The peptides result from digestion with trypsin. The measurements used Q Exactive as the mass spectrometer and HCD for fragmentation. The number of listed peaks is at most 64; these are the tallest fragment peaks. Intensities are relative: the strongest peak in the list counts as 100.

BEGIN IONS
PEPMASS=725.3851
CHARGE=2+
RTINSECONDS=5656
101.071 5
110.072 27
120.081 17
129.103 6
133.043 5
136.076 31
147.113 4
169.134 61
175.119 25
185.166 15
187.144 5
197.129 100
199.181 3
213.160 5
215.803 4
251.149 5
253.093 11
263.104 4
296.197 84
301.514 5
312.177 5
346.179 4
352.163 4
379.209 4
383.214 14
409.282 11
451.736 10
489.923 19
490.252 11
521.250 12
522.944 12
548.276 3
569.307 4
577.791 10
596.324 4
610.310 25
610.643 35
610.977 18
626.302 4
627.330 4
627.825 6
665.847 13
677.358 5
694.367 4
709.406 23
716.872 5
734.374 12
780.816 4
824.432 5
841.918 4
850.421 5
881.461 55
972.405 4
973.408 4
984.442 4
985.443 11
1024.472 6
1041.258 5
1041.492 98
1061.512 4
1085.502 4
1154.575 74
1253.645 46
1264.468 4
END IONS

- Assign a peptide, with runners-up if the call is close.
  #1 PVVLC[Carbamidomethyl]GDLNVAHR, 0.99

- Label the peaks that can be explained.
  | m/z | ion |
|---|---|
| 110.07 | imm H |
| 133.04 | imm C(cam) |
| 169.13 | a2 |
| 175.12 | y1 |
| 185.17 | internal VL-CO |
| 197.13 | b2 |
| 213.16 | internal VL |
| 296.20 | b3 |
| 312.18 | y2 |
| 383.21 | y3 |
| 409.28 | b4 |
| 521.25 | y9++ |
| 569.31 | b5 |
| 577.79 | y10++ |
| 596.32 | y5 |
| 627.33 | y11++ |
| 709.41 | y6 |
| 716.87 | precursor-NH3++ |
| 824.43 | y7 |
| 881.46 | y8 |
| 1024.47 | y9-NH3 |
| 1041.49 | y9 |
| 1154.58 | y10 |
| 1253.65 | y11 |

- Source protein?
  exodeoxyribonuclease III (chApex1, B3Y932, Gallus gallus), residues 187 to 199.